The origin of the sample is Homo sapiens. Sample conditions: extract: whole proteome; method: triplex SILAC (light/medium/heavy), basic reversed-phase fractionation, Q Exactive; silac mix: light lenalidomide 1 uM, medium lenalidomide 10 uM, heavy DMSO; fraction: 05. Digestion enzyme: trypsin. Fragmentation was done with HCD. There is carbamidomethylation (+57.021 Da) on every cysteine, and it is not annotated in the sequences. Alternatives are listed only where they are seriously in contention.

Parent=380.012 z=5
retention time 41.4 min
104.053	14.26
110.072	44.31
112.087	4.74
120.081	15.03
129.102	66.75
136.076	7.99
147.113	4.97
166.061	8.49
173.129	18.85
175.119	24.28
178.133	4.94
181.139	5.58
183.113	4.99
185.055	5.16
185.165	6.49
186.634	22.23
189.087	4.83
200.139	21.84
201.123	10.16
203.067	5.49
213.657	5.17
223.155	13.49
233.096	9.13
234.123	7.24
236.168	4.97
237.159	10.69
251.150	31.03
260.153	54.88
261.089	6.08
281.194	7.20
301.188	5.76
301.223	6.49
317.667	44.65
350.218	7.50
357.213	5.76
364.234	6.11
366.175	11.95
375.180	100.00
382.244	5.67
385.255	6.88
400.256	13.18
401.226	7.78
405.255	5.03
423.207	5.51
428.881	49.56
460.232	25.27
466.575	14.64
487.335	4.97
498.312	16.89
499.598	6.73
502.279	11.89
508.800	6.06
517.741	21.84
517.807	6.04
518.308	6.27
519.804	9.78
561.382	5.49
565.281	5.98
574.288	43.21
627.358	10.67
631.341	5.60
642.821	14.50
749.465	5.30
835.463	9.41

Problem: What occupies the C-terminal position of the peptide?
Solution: Arginine [R].

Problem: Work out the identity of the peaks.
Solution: immonium H 110.072, immonium R-NH3 112.087, int TV-CO 173.129, y1 175.119, b2-NH3 183.113, int TS 189.087, b2 200.139, int TV 201.123, y4-H2O(2+) 251.150, y4(2+) 260.153, b3 301.188, y5(2+) 317.667, int VLH 350.218, int LHI 364.234, y6-H2O(2+) 366.175, y6(2+) 375.180, b4-H2O 382.244, b4 400.256, y3-NH3 401.226, y7-NH3(2+) 423.207, y11(3+) 428.881, y8(2+) 460.232, y12(3+) 466.575, y13(3+) 499.598, b10-H2O(2+) 508.800, y9(2+) 517.741, b10(2+) 517.807, b10(2+) 13C 518.308, y10-H2O(2+) 565.281, y10(2+) 574.288, y11(2+) 642.821, b7 749.465

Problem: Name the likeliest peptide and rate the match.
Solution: AKTVVLHIDGLDDTSRR (prob. 99%)

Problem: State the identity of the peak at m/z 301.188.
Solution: m/z 301.188 is identified as b3, representing the first 3 residues (AKT), charge 1+.